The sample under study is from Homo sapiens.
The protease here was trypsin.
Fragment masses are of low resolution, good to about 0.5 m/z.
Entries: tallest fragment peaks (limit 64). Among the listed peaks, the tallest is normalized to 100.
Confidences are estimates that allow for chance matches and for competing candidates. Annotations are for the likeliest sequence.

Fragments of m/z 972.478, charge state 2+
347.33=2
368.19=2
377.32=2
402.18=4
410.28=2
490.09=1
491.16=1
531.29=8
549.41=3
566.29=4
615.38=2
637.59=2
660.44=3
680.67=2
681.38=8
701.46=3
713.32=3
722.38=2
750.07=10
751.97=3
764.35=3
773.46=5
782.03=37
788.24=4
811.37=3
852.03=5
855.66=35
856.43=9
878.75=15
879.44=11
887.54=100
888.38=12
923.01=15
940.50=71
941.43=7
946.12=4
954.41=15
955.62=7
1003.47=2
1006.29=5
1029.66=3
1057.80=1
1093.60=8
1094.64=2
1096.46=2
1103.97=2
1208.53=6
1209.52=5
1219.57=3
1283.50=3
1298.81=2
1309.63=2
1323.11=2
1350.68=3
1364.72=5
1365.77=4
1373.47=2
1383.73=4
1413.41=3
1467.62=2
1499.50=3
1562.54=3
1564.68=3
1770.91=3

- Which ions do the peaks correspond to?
  887.54 → y16²⁺
782.03 → y14²⁺
878.75 → y16-H2O²⁺ or y16-NH3²⁺
923.01 → y17²⁺
1093.60 → y9
531.29 → y4
1208.53 → y10
1006.29 → y8
1364.72 → y12
1209.52 → y10 13C
402.18 → y3
788.24 → y6
1365.77 → y12 13C
660.44 → y5
1562.54 → y14
1094.64 → y9 13C

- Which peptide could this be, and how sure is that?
  - VAPNPTGVDSAM(ox)KEEVQR (almost certain)

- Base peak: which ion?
  The identity of the m/z 887.54 peak is y16²⁺: the last 16 residues (PNPTGVDSAMKEEVQR), charge 2+.